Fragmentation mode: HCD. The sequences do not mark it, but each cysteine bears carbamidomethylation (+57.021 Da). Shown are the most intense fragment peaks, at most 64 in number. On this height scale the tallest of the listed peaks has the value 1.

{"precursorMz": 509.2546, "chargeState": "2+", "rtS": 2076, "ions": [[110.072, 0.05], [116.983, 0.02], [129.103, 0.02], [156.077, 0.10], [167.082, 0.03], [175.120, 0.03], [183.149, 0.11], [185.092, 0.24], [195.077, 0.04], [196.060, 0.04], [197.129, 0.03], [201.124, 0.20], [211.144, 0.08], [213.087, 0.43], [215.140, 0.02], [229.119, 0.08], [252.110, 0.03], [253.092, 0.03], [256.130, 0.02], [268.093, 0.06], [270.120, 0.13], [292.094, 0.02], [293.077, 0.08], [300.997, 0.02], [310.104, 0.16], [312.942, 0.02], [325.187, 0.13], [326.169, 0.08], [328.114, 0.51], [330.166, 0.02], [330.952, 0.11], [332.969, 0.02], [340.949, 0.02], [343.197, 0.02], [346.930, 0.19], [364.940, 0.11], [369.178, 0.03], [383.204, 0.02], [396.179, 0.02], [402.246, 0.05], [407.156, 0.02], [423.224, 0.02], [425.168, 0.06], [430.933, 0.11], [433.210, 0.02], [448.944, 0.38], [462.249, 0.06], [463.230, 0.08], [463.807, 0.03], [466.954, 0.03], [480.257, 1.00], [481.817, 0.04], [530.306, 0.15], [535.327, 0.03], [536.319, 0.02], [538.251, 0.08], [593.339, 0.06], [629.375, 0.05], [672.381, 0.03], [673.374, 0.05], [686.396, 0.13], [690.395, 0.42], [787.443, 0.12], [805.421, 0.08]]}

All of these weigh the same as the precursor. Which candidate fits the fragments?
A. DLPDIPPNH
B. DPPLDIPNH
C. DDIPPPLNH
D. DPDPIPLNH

Answer: D

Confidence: almost certain
Peak assignments: 480.257 y4 | 328.114 b3 | 213.087 b2 | 690.395 y6 | 185.092 a2 | 310.104 b3-H2O | 325.187 internal PLN | 270.120 y2 | 183.149 internal PI-CO | 156.077 y1 | 538.251 b5 | 326.169 internal DPI | 805.421 y7 | 463.230 y4-NH3 | 211.144 internal PI | 425.168 b4 | 462.249 y4-H2O | 593.339 y5 | 673.374 y6-NH3 | 110.072 imm H | 195.077 b2-H2O | 535.327 internal PIPLN | 253.092 y2-NH3 | 252.110 y2-H2O | 423.224 internal PDPI | 383.204 y3 | 407.156 b4-H2O